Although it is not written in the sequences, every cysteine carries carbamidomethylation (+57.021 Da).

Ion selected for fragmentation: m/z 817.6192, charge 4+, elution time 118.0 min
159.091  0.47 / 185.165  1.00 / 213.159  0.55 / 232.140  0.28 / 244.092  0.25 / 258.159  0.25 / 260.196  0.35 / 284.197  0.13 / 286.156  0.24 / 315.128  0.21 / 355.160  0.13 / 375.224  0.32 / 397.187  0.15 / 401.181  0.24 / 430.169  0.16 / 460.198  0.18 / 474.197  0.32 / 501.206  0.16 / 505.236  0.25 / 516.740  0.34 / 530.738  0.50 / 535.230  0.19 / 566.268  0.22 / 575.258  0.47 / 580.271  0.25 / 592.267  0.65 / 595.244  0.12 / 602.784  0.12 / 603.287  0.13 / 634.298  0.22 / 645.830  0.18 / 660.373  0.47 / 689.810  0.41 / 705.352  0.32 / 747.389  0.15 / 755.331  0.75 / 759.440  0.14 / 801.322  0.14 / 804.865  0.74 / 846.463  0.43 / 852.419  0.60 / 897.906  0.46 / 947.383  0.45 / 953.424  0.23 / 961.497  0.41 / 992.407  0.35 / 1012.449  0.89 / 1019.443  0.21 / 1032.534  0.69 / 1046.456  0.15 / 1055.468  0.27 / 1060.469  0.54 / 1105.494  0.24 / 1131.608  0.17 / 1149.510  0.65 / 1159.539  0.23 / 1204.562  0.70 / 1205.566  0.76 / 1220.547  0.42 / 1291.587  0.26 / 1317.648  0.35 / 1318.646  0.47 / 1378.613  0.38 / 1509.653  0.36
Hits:
1. MKHECGGFLVADQWVMSAAHCFLSGSEGR | firm
Molecular formula: C140H211N41O42S4
Precursor error: -1.3 ppm
Explained intensity: 62%
Measured neutral mass: 3266.448 Da
Order not fixed by the main ion series: M1-F8, D12-Q13, G25-E27, G28-R29
Peak identities:
159.091: imm. W
185.165: int LV-CO
213.159: int LV
232.140: y2
244.092: int DQ
258.159: int WV-CO
284.197: int LVA
286.156: int WV
315.128: int ADQ
430.169: int DQW
474.197: b8++
501.206: int ADQW
505.236: y5
530.738: b9++
575.258: y10++
580.271: b10++
592.267: y6
689.810: y13++
705.352: y7
755.331: y14++
804.865: y15++
852.419: y8
897.906: y16++
947.383: b8
953.424: y17-NH3++
1012.449: y9
1019.443: y18++
1046.456: y19-NH3++
1060.469: b9
1149.510: y10
1159.539: b10
1220.547: y11
1291.587: y12
1378.613: y13
1509.653: y14

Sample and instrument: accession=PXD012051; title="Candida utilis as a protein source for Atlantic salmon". Derived from Salmo salar. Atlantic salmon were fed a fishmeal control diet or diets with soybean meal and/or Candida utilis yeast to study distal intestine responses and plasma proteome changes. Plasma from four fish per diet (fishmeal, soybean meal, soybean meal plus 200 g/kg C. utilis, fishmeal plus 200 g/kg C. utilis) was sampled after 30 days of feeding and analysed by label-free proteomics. The proteins underwent trypsin digestion. Spectra were acquired on Q Exactive.